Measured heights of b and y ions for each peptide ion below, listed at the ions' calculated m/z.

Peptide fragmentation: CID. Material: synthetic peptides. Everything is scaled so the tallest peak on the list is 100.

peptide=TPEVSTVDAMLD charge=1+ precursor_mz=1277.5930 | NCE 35
427.219	4	b4+
514.251	4	b5+
615.298	4	b6+
714.367	22	b7+
764.349	5	y7+
829.394	39	b8+
851.382	4	y8+
900.431	33	b9+
950.450	5	y9+
1031.471	78	b10+
1144.555	100	b11+
1176.545	2	y11+

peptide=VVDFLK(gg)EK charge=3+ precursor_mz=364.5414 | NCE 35
147.113	2	y1+
199.144	20	b2+
259.650	3	y3++
276.155	15	y2+
314.171	4	b3+
316.192	2	y4++
389.727	12	y5++
408.734	4	b6++
447.240	100	y6++
461.239	13	b4+
496.774	21	y7++
518.293	35	y3+
574.324	3	b5+
631.377	13	y4+
778.446	1	y5+

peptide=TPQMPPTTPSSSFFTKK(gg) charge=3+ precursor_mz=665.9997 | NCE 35
199.108	2	b2+
261.156	12	y1+
319.187	3	y4++
327.166	4	b3+
389.251	13	y2+
392.721	3	y5++
436.237	4	y6++
458.207	22	b4+
479.753	7	y7++
490.298	23	y3+
523.269	8	y8++
555.260	5	b5+
571.796	100	y9++
622.320	31	y10++
637.367	89	y4+
652.312	16	b6+
672.843	2	y11++
721.370	7	y12++
753.360	14	b7+
769.896	54	y13++
784.435	33	y5+
835.416	34	y14++
854.408	51	b8+
868.422	14	b16++
871.467	19	y6+
899.446	9	y15++
951.460	4	b9+
958.499	11	y7+
1038.492	5	b10+
1045.531	5	y8+
1125.525	6	b11+
1142.584	6	y9+
1212.557	2	b12+
1359.625	1	b13+

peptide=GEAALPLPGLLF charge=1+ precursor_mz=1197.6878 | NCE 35
442.230	1	b5+
449.276	2	y4+
539.282	4	b6+
546.329	93	y5+
652.366	16	b7+
659.413	2	y6+
749.419	3	b8+
756.465	98	y7+
806.441	8	b9+
869.549	23	y8+
919.525	52	b10+
940.587	4	y9+
1011.624	3	y10+
1032.609	100	b11+

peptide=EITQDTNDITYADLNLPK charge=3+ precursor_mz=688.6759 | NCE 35
243.134	12	b2+
244.166	50	y2+
344.182	12	b3+
385.724	12	y7++
467.256	37	y8++
471.293	50	y4+
472.240	37	b4+
517.779	50	y9++
574.322	37	y10++
584.377	37	y5+
587.267	37	b5+
631.835	37	y11++
699.404	87	y6+
770.441	100	y7+
796.894	25	y14++
802.358	37	b7+
860.923	50	y15++
917.385	75	b8+
933.504	75	y8+
1030.469	62	b9+
1034.552	75	y9+
1131.516	25	b10+

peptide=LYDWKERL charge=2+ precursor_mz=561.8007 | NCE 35
277.155	13	b2+
288.203	8	y2+
366.214	25	y5++
392.182	24	b3+
417.246	21	y3+
418.203	3	b6++
423.727	44	y6++
496.253	36	b7++
505.259	100	y7++
545.341	30	y4+
578.261	4	b4+
706.356	2	b5+
731.420	44	y5+
835.398	4	b6+
846.447	59	y6+
991.500	1	b7+
1009.510	4	y7+

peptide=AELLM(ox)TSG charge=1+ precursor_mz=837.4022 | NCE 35
314.171	4	b3+
411.154	35	y4+
427.255	9	b4+
524.238	26	y5+
574.291	76	b5+
637.323	36	y6+
675.338	86	b6+
762.370	100	b7+

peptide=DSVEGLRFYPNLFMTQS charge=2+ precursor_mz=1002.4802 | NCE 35
335.156	4	y3+
431.177	1	b4+
466.197	8	y4+
582.788	1	b10++
601.283	1	b6+
613.265	12	y5+
639.809	1	b11++
696.351	4	b12++
726.349	2	y6+
757.384	10	b7+
758.884	1	y12++
769.886	5	b13++
787.395	2	y13++
835.406	18	b14++
840.392	2	y7+
851.917	2	y14++
885.930	23	b15++
901.451	5	y15++
904.452	16	b8+
937.445	72	y8+
944.967	5	y16++
949.959	46	b16++
1067.516	100	b9+
1100.508	10	y9+
1164.568	3	b10+
1247.577	6	y10+
1278.611	6	b11+
1391.695	28	b12+
1403.678	4	y11+
1516.762	1	y12+
1538.764	19	b13+
1573.783	3	y13+
1669.804	15	b14+
1770.852	6	b15+

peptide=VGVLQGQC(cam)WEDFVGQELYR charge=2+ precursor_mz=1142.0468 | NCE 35
338.182	3	y2+
451.266	8	y3+
497.308	5	b5+
554.330	2	b6+
580.309	16	y4+
682.388	4	b7+
708.367	8	y5+
765.389	100	y6+
842.419	4	b8+
864.457	30	y7+
865.386	12	y13++
957.926	12	y15++
1011.526	27	y8+
1014.468	17	y16++
1028.498	5	b9+
1064.002	4	y17++
1092.513	17	y18++
1126.553	22	y9+
1157.541	4	b10+
1255.595	20	y10+
1272.568	16	b11+
1419.636	8	b12+
1441.675	18	y11+
1518.705	26	b13+
1575.726	2	b14+
1601.705	19	y12+
1703.785	7	b15+
1729.764	4	y13+
1786.785	23	y14+
1832.827	5	b16+
1914.844	3	y15+
1945.911	3	b17+
2027.928	1	y16+

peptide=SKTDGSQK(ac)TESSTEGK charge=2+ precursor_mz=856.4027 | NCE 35
317.182	6	b3+
333.177	6	y3+
432.209	30	b4+
434.225	11	y4+
488.241	2	b9++
489.230	4	b5+
521.257	14	y5+
576.262	7	b6+
596.278	3	b11++
608.289	48	y6+
639.794	2	b12++
640.802	4	y12++
704.321	14	b7+
737.331	30	y7+
748.839	7	y14++
754.839	3	b14++
783.350	5	b15++
812.887	10	y15++
838.379	100	y8+
874.427	16	b8+
975.474	14	b9+
1008.484	50	y9+
1104.517	23	b10+
1136.543	11	y10+
1191.549	10	b11+
1223.575	9	y11+
1278.581	10	b12+
1280.596	87	y12+
1379.629	6	b13+
1395.623	25	y13+
1496.671	40	y14+
1508.671	25	b14+
1565.693	4	b15+

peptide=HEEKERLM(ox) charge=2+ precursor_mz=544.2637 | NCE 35
166.053	19	y1+
267.109	50	b2+
279.137	4	y2+
327.148	4	b5++
346.692	6	y5++
396.151	19	b3+
405.199	6	b6++
411.213	9	y6++
435.238	17	y3+
461.741	50	b7++
475.734	35	y7++
524.246	4	b4+
564.281	17	y4+
653.289	2	b5+
692.376	37	y5+
809.390	7	b6+
821.419	100	y6+
922.474	11	b7+
950.461	33	y7+

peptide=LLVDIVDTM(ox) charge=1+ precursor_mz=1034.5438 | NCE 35
326.244	1	b3+
382.128	6	y3+
441.271	21	b4+
481.196	20	y4+
554.355	66	b5+
594.280	16	y5+
653.423	77	b6+
709.307	14	y6+
768.450	72	b7+
808.376	15	y7+
869.498	100	b8+
921.460	6	y8+

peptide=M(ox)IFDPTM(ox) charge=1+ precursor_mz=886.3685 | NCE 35
261.127	2	b2+
267.101	5	y2+
364.154	100	y3+
408.195	6	b3+
479.181	61	y4+
523.222	27	b4+
620.275	3	b5+
626.249	42	y5+
721.323	34	b6+
739.333	2	y6+